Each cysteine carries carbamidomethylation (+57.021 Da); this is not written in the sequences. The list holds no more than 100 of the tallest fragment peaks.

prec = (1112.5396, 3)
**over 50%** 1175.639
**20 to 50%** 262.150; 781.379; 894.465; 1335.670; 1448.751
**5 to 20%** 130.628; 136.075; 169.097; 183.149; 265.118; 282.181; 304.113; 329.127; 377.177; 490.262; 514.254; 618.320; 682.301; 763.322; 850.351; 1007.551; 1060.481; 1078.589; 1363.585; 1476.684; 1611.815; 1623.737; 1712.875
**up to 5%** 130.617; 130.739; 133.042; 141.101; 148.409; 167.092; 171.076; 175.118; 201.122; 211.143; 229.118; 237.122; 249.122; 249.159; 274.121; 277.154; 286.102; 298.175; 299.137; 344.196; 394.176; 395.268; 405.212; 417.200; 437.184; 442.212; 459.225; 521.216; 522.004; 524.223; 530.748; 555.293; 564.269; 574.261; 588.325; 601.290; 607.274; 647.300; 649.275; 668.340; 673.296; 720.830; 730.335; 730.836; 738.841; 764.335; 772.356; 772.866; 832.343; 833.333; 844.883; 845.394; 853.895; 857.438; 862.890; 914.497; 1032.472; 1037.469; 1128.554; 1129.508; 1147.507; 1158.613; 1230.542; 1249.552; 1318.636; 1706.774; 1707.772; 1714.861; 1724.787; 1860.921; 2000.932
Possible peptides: {"YYGHGANSPISTDLFTYLCPALLYQIDSR": "99%"}
Modified residues: only the fixed ones
Intensity explained: 89%
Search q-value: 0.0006
Source protein: Zinc transporter ZIP10 (SLC39A10, Q9ULF5)
Position in protein: 346-374
Measured neutral mass: 3334.597 Da
Residues the ladder does not order: Y1-H4, G5-A6, P9-I10, T12-D13
Identified fragments:
1175.639: y10
1335.670: y11
262.150: y2
781.379: y6
894.465: y7
1448.751: y12
1060.481: b10
618.320: y5
1007.551: y8
136.075: imm(Y)
850.351: b8
1611.815: y13
1363.585: b13
282.181: PAL internal
329.127: CPA internal
304.113: STD internal
1078.589: y9
682.301: b13++
377.177: y3
1476.684: b14
1712.875: y14
265.118: TY internal
183.149: PI-CO internal
169.097: PA internal
490.262: y4
1623.737: b15
763.322: b7
853.895: b16-H2O++
738.841: b14++
1318.636: y11-NH3
237.122: y4-NH3++
211.143: PI internal
588.325: y10++
442.212: LCPA internal
832.343: b8-H2O
175.118: y1
673.296: b13-H2O++
668.340: y11++
1158.613: y10-NH3
1707.772: b16-NH3
298.175: SPI internal
249.159: YL-CO internal
1129.508: b20++
299.137: a2
649.275: b6
601.290: y5-NH3
417.200: ISTD internal
286.102: STD-H2O internal
249.122: FT internal
530.748: b10++
274.121: LC internal
437.184: YLC internal
1706.774: b16-H2O
2000.932: b18
1724.787: b16
730.836: b14-NH3++ isotope
574.261: b11++
730.335: b14-NH3++
862.890: b16++
141.101: PA-CO internal
521.216: b4
201.122: IS internal
1230.542: b12-H2O
1147.507: b11
405.212: LYQ internal
229.118: DL internal
133.042: imm(C(cam))
277.154: YL internal

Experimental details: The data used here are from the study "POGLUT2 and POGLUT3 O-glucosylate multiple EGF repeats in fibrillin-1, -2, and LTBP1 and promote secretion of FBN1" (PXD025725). The sample originates from Homo sapiens. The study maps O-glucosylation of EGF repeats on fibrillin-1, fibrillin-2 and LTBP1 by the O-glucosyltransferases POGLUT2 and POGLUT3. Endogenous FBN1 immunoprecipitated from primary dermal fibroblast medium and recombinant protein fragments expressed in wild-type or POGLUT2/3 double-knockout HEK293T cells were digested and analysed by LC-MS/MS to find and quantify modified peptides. Conditions of this sample: strain: HEK293T; material: recombinant protein purified from conditioned medium; genotype: wild type; protein: FBN1 N-terminal fragment. Protein digestion was performed with trypsin. The measurements used Q Exactive as the mass spectrometer and HCD for fragmentation.